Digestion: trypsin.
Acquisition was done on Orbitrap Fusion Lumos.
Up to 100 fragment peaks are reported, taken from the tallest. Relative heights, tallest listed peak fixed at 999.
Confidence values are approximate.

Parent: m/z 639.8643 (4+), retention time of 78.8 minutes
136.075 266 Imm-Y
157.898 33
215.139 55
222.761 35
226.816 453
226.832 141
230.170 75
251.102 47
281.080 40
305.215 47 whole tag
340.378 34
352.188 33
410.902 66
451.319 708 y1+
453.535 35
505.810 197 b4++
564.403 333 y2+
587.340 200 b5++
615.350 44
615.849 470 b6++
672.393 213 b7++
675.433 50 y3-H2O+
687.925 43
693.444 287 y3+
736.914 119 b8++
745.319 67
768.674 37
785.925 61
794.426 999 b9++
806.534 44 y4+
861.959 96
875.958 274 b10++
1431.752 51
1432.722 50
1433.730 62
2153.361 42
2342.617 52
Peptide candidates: {"(+304.21)-EGSK(+304.21)YGIEDYLEIK(+304.21)": "99%"}
Elemental formula: C98[13C]21H189N19[15N]6O35
Mass error: -0.9 ppm
Cleavages seen: 10 of 13
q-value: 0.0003
Precursor neutral mass: 2555.428 Da